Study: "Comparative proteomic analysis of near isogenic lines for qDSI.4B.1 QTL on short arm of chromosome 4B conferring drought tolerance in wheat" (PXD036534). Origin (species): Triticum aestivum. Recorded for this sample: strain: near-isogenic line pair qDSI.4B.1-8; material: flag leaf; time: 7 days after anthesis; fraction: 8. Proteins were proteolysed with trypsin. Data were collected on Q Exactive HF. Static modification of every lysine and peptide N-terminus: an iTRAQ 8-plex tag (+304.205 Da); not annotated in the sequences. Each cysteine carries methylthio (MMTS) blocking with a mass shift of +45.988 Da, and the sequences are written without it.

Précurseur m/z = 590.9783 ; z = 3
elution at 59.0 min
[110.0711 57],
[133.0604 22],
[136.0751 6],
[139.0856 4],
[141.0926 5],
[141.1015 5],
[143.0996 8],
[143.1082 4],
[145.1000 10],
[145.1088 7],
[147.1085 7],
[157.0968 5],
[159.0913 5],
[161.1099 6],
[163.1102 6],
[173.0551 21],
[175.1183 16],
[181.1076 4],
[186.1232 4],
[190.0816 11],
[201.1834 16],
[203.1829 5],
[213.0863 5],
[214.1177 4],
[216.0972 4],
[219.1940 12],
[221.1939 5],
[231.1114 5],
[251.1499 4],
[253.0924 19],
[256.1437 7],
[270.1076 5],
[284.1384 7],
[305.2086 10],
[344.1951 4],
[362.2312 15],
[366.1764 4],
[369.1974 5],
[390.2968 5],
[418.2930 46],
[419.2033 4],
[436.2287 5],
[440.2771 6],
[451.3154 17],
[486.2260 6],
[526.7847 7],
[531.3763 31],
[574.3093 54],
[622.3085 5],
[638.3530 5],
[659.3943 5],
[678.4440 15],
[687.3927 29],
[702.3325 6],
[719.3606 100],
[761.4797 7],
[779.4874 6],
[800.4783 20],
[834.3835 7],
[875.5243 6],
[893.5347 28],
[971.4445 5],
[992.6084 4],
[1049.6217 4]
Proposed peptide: GPDILHDPWFNR (99%)
Modifications: only the fixed ones | Explained intensity: 51% | Cleavages seen: 9 of 11
Peak annotations:
mz,ion
175.1183,y1
436.2287,y3
622.3085,y4
719.3606,y5
834.3835,y6
971.4445,y7
486.2260,y7^2
362.2312,b1
574.3093,b3
687.3927,b4
800.4783,b5
526.7847,b7^2
419.2033,y3-17
702.3325,y5-17
213.0863,internal PD
251.1499,internal LH
253.0924,internal HD
256.1437,internal PW-28
284.1384,internal PW
366.1764,internal LHD
110.0711,imm(H)
159.0913,imm(W)
305.2086,intact tag